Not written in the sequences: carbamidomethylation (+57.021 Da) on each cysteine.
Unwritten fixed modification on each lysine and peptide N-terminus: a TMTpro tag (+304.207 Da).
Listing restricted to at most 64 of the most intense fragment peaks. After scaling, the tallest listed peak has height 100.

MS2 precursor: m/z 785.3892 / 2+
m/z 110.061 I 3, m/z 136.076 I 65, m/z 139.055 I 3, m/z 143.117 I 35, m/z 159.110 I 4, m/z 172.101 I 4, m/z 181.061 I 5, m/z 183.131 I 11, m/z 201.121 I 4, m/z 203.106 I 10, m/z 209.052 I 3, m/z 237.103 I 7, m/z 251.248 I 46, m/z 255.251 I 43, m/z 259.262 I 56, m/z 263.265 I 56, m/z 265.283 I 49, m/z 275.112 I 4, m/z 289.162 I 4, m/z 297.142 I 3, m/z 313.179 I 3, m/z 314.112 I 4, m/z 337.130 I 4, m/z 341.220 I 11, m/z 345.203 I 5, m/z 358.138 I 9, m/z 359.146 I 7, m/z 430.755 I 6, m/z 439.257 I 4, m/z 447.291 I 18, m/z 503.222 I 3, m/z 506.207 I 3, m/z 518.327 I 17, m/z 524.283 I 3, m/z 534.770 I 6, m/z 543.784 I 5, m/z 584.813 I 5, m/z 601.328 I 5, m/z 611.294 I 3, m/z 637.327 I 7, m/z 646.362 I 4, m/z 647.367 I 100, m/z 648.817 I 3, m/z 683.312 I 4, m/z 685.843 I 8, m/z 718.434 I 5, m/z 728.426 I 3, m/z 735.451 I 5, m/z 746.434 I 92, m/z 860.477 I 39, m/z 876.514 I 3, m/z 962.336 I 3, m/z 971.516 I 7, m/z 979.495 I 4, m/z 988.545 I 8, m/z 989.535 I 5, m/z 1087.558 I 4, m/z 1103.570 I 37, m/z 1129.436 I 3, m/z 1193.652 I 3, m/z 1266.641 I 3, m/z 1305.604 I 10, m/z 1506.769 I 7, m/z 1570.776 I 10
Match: AAAEVNQDYGLD, near certain, 99%
Calculated mass: 1568.7643 Da
Error: -0.3 ppm
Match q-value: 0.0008
Specificity: one end was not made by the enzyme
Peak annotations:
647.367,b4+
746.434,b5+
136.076,imm(Y)
860.477,b6+
1103.570,b8+
447.291,b2+
518.327,b3+
358.138,int. NQD
988.545,b7+
971.516,b7-NH3+
728.426,b5-H2O+
1266.641,b9+

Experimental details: The origin of the sample is Cricetulus griseus. Experimental condition: run type: fraction series; strain: CHO-K1 GS; material: cells; extract: tryptic peptides, high pH reversed-phase fraction; fraction: fraction 1. The protein sample was treated with trypsin for digestion. Measured on timsTOF Pro.